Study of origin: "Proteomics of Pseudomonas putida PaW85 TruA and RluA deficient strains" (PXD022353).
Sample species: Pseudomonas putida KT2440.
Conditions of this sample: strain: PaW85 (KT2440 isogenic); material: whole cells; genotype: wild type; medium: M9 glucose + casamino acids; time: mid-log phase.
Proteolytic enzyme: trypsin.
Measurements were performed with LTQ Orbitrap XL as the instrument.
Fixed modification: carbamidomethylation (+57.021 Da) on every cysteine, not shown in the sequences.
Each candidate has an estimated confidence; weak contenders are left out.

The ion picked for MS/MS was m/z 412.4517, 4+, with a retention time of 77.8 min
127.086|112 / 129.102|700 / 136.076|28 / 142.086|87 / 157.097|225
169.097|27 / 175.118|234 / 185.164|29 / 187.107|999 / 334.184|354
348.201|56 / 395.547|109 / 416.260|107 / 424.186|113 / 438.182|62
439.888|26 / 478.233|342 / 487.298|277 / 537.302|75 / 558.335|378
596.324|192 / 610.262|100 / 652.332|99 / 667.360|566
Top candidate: DVDDEHQLHAALQR (confidence 99%)
Chemical formula: C68H107N23O25; Precursor mass error: -1.9 ppm; Backbone bonds with an ion: 8 of 13; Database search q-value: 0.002; Protein: Sensory box protein (PP_2258, Q88KN2); Protein's organism: Pseudomonas putida; Measured neutral mass: 1645.778 Da
Interpreted peaks:
175.118 → y(1)
416.260 → y(3)
487.298 → y(4)
558.335 → y(5)
348.201 → y(6)++
537.302 → y(9)++
439.888 → y(11)+++
478.233 → y(12)+++
187.107 → a(2)